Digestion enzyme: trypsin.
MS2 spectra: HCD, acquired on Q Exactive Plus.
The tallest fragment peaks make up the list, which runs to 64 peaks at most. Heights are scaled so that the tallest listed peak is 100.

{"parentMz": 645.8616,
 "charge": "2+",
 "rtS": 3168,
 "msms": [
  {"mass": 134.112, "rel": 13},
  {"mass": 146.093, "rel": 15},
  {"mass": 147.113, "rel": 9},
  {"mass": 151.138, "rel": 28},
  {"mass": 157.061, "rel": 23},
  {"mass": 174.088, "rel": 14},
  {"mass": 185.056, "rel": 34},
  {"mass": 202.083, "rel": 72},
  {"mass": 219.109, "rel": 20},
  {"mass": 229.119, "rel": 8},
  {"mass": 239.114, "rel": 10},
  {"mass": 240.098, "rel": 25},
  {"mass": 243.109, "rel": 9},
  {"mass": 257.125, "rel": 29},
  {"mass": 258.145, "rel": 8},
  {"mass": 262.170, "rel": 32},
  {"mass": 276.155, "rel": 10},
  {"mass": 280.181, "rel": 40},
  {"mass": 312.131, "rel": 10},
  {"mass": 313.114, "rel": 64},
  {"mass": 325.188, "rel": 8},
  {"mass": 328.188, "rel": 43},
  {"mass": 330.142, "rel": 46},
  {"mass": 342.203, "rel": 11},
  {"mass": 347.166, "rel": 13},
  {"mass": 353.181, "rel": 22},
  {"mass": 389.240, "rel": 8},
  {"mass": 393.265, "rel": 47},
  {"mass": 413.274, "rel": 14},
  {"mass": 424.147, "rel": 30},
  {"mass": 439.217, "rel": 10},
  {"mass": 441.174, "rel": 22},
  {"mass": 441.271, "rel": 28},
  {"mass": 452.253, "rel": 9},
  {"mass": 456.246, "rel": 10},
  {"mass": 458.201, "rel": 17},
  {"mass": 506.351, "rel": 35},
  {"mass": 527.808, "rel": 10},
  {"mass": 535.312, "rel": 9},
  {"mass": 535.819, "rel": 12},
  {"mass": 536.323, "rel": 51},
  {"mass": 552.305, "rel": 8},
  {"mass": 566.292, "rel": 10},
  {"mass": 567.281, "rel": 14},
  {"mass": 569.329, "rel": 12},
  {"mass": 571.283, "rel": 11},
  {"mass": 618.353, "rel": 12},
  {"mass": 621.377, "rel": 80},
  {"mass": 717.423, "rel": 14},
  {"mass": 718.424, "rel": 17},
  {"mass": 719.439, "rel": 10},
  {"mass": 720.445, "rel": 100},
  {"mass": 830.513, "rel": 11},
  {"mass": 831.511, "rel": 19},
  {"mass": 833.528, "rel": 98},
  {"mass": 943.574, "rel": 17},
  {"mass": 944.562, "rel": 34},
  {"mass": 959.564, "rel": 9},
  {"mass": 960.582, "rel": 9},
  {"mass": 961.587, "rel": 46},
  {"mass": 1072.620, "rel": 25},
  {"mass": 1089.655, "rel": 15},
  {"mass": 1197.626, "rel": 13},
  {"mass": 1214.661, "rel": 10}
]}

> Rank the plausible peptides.
SNQQLVDIIEK[Label:2H(4)], probability 99%

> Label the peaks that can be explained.
y1-NH3 = 134.112; y1 = 151.138; a2 = 174.088; b2-NH3 = 185.056; b2 = 202.083; int. DI = 229.119; int. NQ = 243.109; int. QQ = 257.125; y2-H2O = 262.170; y2 = 280.181; b3-H2O = 312.131; b3-NH3 = 313.114; int. LVD = 328.188; b3 = 330.142; int. DII = 342.203; y3 = 393.265; b4-NH3 = 441.174; int. LVDI = 441.271; int. QLVD = 456.246; b4 = 458.201; y4 = 506.351; y9-H2O++ = 536.323; b5 = 571.283; y5 = 621.377; y6 = 720.445; y7 = 833.528; y8-H2O = 943.574; y8-NH3 = 944.562; y8 = 961.587; y9-NH3 = 1072.620; y9 = 1089.655

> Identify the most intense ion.
m/z 720.445 is labelled y6, which refers to the last 6 residues (VDIIEK), charge 1+.

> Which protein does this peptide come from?
Proteasome activator complex subunit 3 (PSME3, P61289), residues 111 to 121.

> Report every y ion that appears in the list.
y1, y2, y3, y4, y5, y6, y7, y8 and y9.

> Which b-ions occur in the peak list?
b2, b3, b4 and b5.